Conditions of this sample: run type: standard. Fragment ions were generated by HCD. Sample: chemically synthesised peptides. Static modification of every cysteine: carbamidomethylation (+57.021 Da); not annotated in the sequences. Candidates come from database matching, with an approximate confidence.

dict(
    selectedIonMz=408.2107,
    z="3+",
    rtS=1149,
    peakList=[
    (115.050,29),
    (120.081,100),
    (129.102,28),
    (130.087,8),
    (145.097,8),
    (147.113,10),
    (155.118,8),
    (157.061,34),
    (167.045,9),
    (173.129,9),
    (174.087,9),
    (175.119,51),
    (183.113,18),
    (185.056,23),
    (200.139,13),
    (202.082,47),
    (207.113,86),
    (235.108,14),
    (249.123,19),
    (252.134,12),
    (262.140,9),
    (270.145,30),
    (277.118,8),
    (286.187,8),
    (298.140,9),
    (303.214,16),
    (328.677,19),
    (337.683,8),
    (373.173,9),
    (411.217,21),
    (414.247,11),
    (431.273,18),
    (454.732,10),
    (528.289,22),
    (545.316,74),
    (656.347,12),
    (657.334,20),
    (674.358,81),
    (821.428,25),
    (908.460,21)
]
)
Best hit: SNLSFENQKR
Certainty: 0.99
Could also be: n/a
PTMs: none
Molecular formula: C51H83N17O18
Bond coverage: 8 of 9
Neutral mass: 1221.610 Da
Stretches of unproven order: S1-N2
Fragment annotation: [(120.08, "immonium F"), (207.11, "int SF-CO"), (674.36, "y5"), (545.32, "y4"), (175.12, "y1"), (202.08, "b2"), (821.43, "y6"), (185.06, "b2-NH3"), (528.29, "y4-NH3"), (908.46, "y7"), (411.22, "y6^2+"), (657.33, "y5-NH3"), (328.68, "y5-H2O^2+"), (249.12, "int FE-CO"), (431.27, "y3"), (303.21, "y2"), (235.11, "int SF"), (656.35, "y5-H2O"), (414.25, "y3-NH3"), (454.73, "y7^2+"), (174.09, "a2"), (298.14, "b3-NH3"), (277.12, "int FE"), (286.19, "y2-NH3"), (337.68, "y5^2+")]